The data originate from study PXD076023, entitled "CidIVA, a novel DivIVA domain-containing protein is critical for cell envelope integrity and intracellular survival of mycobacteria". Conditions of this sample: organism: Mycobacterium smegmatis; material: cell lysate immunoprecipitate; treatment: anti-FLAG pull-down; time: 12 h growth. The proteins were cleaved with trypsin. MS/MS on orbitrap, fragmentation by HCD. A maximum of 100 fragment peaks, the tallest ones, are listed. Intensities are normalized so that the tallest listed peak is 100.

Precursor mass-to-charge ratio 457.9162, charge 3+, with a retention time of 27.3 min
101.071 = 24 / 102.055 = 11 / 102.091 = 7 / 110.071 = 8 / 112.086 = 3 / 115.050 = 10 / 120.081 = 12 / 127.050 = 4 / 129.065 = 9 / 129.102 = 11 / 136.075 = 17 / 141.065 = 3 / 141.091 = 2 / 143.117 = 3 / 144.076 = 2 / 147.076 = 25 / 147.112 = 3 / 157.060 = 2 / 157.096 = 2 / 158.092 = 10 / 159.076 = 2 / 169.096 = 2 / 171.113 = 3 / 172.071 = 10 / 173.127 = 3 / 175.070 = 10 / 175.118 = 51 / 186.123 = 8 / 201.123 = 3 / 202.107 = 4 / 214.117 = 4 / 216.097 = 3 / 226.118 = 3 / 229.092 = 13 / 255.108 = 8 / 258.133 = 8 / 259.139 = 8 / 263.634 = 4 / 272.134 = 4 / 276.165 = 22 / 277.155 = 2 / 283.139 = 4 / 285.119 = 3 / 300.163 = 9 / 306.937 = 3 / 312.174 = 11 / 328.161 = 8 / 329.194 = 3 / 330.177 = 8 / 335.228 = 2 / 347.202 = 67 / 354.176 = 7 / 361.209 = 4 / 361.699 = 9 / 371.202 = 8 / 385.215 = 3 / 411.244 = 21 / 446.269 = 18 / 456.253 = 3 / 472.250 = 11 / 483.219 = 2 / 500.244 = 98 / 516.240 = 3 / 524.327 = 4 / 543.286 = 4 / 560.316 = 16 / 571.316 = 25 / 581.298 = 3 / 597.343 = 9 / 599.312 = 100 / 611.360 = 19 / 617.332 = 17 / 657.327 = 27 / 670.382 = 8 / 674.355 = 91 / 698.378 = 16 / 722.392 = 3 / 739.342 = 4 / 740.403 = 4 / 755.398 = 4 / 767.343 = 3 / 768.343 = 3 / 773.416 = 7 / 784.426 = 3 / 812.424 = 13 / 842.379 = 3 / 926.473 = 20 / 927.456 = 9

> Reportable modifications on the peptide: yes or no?
Negative.

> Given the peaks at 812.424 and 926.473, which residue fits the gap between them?
Observed difference: 114.049. Matching residue: asparagine (N). Residue mass: 114.043.

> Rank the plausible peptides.
DRVEVVGGNVATR
Assignment confidence: firm
Other contenders: n/a

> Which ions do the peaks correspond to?
175.118	y1 +R
276.165	y2 +T
347.202	y3 +A
446.269	y4 +V
560.316	y5 +N
617.332	y6 +G
674.355	y7 +G
773.416	y8 +V
272.134	b2 +DR
371.202	b3 +V
500.244	b4 +E
599.312	b5 +V
300.163	b5++
698.378	b6 +V
755.398	b7 +G
812.424	b8 +G
926.473	b9 +N
158.092	y1-NH3
259.139	y2-NH3
329.194	y3-H2O
330.177	y3-NH3
543.286	y5-NH3
657.327	y7-NH3
255.108	b2-NH3
354.176	b3-NH3
483.219	b4-NH3
581.298	b5-H2O
472.250	a4
571.316	a5
670.382	a6
784.426	a8
115.050	GG internal
129.102	VG-CO internal
143.117	VA-CO internal
144.076	GN-CO internal
157.096	VG internal
171.113	VA internal
172.071	GN internal
186.123	NV-CO internal
214.117	NV internal
229.092	GGN internal
328.161	VGGN internal
385.215	RVE internal
102.055	immonium E
112.086	immonium R-NH3

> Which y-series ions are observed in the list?
y1, y2, y3, y4, y5, y6, y7 and y8.

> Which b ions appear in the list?
b2, b3, b4, b5, b6, b7, b8 and b9.

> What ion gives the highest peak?
m/z 599.312, ion b5, the first 5 residues (DRVEV), charge 1+.